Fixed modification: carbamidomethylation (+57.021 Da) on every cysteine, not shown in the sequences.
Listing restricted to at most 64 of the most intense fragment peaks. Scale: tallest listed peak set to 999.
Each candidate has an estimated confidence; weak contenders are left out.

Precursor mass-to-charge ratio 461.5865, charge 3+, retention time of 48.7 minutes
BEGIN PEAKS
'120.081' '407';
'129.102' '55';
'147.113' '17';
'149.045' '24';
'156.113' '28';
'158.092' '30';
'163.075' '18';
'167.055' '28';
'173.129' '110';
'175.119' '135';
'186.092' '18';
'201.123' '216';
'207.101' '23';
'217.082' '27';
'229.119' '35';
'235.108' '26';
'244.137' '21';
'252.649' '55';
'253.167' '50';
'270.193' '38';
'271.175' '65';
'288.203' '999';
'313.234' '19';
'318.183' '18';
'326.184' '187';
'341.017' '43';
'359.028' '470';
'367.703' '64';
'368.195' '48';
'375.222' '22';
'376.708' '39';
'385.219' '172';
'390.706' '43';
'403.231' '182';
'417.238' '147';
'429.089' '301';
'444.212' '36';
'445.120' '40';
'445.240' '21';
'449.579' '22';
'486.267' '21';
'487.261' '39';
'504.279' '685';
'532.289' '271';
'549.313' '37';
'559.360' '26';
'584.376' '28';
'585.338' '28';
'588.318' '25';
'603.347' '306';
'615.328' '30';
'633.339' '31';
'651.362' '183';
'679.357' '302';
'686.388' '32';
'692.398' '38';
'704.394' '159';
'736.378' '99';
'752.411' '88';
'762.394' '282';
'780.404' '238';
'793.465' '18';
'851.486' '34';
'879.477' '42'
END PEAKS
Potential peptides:
- LRDFFTVTDLR (0.99)
Mods: none
Elemental formula: C63H99N17O18
Calculated mass: 1381.7354 Da
Precursor mass error: +1.6 ppm
Matched intensity: 71%
Bonds covered: 9 of 10
Residues whose order the peaks leave open: L1-R2
Labelled peaks: 120.081 is imm F, 158.092 is y1-NH3, 173.129 is internal-TV-CO, 175.119 is y1, 201.123 is internal-TV, 217.082 is internal-TD, 229.119 is internal-DL, 253.167 is b2-NH3, 270.193 is b2, 271.175 is y2-NH3, 288.203 is y2, 368.195 is b3-NH3, 385.219 is b3, 390.706 is b6²⁺, 403.231 is y3, 486.267 is y4-H2O, 504.279 is y4, 532.289 is b4, 585.338 is y5-H2O, 603.347 is y5, 651.362 is a5, 679.357 is b5, 686.388 is y6-H2O, 704.394 is y6, 752.411 is a6, 762.394 is b6-H2O, 780.404 is b6, 879.477 is b7

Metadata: The biological material was derived from Homo sapiens. The peptides result from digestion with trypsin. Peptide fragmentation: HCD.